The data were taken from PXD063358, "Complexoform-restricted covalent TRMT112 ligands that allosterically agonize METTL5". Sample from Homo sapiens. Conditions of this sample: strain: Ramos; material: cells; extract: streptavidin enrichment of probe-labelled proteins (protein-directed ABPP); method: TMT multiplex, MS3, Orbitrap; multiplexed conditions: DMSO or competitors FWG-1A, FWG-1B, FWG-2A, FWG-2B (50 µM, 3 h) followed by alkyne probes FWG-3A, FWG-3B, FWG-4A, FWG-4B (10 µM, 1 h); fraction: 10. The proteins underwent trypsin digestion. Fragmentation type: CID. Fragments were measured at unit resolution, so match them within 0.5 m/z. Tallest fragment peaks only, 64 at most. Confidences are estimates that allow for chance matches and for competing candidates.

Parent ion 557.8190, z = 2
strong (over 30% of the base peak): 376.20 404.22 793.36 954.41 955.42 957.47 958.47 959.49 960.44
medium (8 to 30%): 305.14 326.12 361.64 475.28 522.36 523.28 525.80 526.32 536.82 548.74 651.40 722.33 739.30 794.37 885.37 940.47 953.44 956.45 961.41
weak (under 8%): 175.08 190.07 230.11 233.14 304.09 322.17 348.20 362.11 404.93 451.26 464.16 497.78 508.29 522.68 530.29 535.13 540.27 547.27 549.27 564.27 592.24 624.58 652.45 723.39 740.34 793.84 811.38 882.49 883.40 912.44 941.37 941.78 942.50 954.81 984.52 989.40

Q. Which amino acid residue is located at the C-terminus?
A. Arginine, symbol R.

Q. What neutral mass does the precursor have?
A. 1113.623 Da, calculated as (m/z − 1.00728) × 2.

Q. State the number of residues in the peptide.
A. A total of 7 residues.

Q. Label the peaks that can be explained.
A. y1 (175.08), y2 (322.17), y4 (464.16), y5 (592.24), y6 (739.30), b1 (376.20), b2 (523.28), b3 (651.40), b4 (722.33), b5 (793.36), b6 (940.47), y2-H2O (304.09), y2-NH3 (305.14), a1 (348.20), a6 (912.44), parent-H2O++ (548.74), b3 isotope (652.45), b4 isotope (723.39), y6 isotope (740.34), b6 isotope (941.37)

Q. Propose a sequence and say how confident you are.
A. [TMTpro]-AFQAAFR
Estimated confidence: 0.99

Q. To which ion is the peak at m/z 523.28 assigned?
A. It is b2 at m/z 523.28: the first 2 residues (AF), charge 1+.

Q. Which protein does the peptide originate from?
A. Condensin complex subunit 1 (NCAPD2, Q15021), residues 43 to 49.

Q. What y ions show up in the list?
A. y1, y2, y4, y5 and y6.